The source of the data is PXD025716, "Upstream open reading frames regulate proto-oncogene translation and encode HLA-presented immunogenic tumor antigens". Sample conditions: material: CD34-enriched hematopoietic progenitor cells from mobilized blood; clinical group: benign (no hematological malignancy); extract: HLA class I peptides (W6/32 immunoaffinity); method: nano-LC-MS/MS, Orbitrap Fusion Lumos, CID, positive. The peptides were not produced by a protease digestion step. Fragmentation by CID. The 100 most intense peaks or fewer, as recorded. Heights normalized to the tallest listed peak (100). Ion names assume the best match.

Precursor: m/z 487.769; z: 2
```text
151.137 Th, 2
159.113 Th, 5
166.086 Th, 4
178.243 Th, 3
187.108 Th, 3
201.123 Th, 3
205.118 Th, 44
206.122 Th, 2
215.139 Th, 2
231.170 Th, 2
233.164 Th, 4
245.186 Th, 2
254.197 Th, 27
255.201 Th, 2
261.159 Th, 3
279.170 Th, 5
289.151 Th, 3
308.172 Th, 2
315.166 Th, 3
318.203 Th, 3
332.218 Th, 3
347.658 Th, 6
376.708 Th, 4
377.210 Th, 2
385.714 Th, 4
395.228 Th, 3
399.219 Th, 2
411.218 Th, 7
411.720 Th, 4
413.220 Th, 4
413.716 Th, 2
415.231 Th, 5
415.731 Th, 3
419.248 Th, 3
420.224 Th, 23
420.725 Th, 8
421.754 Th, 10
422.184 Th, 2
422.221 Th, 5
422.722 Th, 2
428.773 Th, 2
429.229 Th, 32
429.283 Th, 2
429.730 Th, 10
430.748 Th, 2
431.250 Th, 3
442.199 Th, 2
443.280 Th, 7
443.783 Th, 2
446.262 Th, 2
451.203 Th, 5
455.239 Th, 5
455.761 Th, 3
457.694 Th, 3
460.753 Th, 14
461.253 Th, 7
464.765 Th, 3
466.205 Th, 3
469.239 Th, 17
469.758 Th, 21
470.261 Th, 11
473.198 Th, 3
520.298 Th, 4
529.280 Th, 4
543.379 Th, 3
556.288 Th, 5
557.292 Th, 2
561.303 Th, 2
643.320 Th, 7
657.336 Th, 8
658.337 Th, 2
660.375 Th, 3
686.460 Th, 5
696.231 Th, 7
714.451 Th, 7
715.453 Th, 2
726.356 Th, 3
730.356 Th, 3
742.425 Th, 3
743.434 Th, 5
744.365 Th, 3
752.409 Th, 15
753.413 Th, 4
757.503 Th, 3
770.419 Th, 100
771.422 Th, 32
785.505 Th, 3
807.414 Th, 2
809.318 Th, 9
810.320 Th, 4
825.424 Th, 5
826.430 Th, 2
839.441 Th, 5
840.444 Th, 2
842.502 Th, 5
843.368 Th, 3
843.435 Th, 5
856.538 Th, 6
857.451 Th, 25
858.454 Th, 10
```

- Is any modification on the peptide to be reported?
  No modification to report.

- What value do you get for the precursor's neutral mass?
  (m/z − 1.00728) × 2 = 973.523 Da.

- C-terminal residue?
  V, that is, valine.

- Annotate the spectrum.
  y(2)-H2O 187.108 | IS internal 201.123 | y(2) 205.118 | y(2) M+1 206.122 | TI internal 215.139 | LF-CO internal 233.164 | LF internal 261.159 | b(3) 308.172 | y(3) 318.203 | b(7)-H2O^2 376.708 | b(7)-H2O^2 M+1 377.210 | b(7)^2 385.714 | y(4) 419.248 | b(8)-H2O^2 420.224 | b(8)-H2O^2 M+1 420.725 | b(8)^2 429.229 | b(8)^2 M+1 429.730 | b(4) 455.239 | y(5) 520.298 | b(5) 556.288 | b(5) M+1 557.292 | b(6) 657.336 | b(6) M+1 658.337 | a(7) 742.425 | b(7)-H2O 752.409 | b(7)-H2O M+1 753.413 | b(7) 770.419 | b(7) M+1 771.422 | b(8)-H2O 839.441 | b(8)-H2O M+1 840.444 | b(8) 857.451 | b(8) M+1 858.454

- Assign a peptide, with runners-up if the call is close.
  GHLFTTISV (prob. 99%)

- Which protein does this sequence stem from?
  Rho guanine nucleotide exchange factor 2 (ARHGEF2, Q92974), residues 39 to 47.

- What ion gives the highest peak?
  m/z 770.419 is identified as b(7), representing the first 7 residues (GHLFTTI), charge 1+.

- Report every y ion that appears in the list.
  y2, y3, y4 and y5.

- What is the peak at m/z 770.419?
  mz=770.419; ion=b(7); description=the first 7 residues (GHLFTTI), charge 1+